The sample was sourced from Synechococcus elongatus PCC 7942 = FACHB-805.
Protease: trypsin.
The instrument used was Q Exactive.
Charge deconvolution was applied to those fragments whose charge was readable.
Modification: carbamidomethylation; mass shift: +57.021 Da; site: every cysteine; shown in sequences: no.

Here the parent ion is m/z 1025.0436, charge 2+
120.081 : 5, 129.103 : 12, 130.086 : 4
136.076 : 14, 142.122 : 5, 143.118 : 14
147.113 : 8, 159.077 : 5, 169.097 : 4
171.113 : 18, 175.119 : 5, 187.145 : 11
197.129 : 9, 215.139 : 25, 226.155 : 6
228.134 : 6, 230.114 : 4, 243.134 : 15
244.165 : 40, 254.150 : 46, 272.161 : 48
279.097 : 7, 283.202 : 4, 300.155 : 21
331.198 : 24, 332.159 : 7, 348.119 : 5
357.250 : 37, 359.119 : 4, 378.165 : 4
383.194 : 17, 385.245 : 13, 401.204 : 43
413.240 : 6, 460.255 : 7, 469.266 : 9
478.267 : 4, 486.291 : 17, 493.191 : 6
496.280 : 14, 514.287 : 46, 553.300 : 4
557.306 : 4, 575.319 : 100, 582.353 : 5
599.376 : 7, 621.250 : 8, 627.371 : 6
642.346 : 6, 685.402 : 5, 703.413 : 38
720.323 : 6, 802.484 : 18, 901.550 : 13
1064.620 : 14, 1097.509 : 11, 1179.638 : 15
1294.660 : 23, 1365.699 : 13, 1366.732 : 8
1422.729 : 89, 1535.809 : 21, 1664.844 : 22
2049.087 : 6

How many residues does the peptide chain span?
19 residues long.

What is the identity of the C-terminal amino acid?
Lysine, symbol K.

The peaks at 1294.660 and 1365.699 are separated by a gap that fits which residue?
A difference of 71.039 is observed; it matches alanine (A), residue mass 71.037.

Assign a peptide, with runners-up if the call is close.
ITGLELGADDYVVKPFSPK (almost certain, 99%)

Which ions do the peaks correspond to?
y1 147.113
y2 244.165
y3 331.198
y4 478.267
y5 575.319
y6 703.413
y7 802.484
y8 901.550
y9 1064.620
y10 1179.638
y11 1294.660
y12 1365.699
y13 1422.729
y14 1535.809
y15 1664.844
b2 215.139
b3 272.161
b4 385.245
b5 514.287
b6 627.371
y1-H2O 129.103
y1-NH3 130.086
y2-H2O 226.155
y4-H2O 460.255
y5-H2O 557.306
y6-H2O 685.402
b2-H2O 197.129
b3-H2O 254.150
b5-H2O 496.280
a2 187.145
a4 357.250
a5 486.291
a6 599.376
prec 2049.087
int(GL-CO) 143.118
int(TG) 159.077
int(GL) 171.113
int(LE) 243.134
int(DY) 279.097
int(GLE) 300.155
int(PFS) 332.159
int(GADD) 359.119
int(DYV) 378.165
int(TGLE) 401.204
int(GLEL) 413.240
int(DDYV) 493.191
immonium F 120.081
immonium Y 136.076

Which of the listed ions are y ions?
y1, y2, y3, y4, y5, y6, y7, y8, y9, y10, y11, y12, y13, y14 and y15.

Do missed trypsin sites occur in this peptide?
Zero missed sites.

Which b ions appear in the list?
b2, b3, b4, b5 and b6.